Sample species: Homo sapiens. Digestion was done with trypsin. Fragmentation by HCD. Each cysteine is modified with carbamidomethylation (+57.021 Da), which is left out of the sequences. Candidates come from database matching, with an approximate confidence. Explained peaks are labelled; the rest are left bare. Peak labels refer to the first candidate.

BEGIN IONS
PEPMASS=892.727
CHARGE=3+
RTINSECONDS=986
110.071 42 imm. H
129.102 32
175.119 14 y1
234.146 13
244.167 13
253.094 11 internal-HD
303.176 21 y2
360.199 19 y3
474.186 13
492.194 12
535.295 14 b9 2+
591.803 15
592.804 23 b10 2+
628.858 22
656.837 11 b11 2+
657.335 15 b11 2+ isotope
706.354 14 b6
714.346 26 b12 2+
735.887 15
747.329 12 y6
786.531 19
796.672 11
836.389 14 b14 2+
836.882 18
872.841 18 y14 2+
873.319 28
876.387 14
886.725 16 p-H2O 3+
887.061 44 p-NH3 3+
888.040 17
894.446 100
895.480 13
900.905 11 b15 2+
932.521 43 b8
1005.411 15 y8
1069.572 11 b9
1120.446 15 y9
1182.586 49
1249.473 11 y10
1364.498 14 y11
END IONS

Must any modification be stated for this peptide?
Modifications to report: none.

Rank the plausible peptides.
VTSFRDLIHDQDEDEEEEEGQR
Posterior probability: 0.99